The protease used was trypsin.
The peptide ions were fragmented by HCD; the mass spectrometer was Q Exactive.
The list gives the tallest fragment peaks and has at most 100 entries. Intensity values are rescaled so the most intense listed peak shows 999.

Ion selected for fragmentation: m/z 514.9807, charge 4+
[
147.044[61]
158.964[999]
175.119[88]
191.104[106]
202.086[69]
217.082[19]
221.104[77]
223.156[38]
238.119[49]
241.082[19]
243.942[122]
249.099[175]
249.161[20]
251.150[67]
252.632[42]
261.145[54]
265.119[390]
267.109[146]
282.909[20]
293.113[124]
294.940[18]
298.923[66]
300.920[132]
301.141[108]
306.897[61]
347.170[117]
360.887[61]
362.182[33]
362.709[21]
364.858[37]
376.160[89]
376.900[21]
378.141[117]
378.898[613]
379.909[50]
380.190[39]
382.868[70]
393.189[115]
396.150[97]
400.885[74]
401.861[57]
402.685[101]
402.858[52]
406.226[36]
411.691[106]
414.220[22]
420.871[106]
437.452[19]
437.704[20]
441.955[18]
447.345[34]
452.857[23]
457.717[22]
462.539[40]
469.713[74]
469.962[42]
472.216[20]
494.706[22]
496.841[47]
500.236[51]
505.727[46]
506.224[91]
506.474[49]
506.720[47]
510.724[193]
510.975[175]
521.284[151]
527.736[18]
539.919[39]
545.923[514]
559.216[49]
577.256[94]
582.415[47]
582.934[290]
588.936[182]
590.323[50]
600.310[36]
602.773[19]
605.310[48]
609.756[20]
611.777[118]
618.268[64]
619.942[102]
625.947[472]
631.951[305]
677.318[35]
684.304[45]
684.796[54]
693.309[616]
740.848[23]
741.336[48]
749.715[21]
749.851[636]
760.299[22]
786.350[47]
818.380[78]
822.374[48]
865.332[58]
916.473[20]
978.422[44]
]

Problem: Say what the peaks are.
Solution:
175.119 → y1
393.189 → y2
521.284 → y3
261.145 → y3 2+
347.170 → y5 2+
822.374 → y6
411.691 → y6 2+
611.777 → y9 2+
693.309 → y10 2+
462.539 → y10 3+
749.851 → y11 2+
500.236 → y11 3+
818.380 → y12 2+
545.923 → y12 3+
588.936 → y13 3+
441.955 → y13 4+
631.951 → y14 3+
293.113 → b2
559.216 → b4
618.268 → b9 2+
376.160 → y2-NH3
252.632 → y3-NH3 2+
402.685 → y6-H2O 2+
602.773 → y9-H2O 2+
684.304 → y10-H2O 2+
684.796 → y10-NH3 2+
740.848 → y11-H2O 2+
741.336 → y11-NH3 2+
609.756 → b9-NH3 2+
760.299 → b12-NH3 2+
265.119 → a2
510.724 → precursor-NH3 4+
223.156 → int HL-CO
249.099 → int EH-H2O
251.150 → int HL
267.109 → int EH
362.182 → int EHL-H2O
378.141 → int EEH-H2O
380.190 → int EHL
396.150 → int EEH
510.975 → precursor-NH3 4+ isotope

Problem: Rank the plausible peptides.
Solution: YEEHLYERDEGDKW(+31.99)R
How sure: fairly high, 90%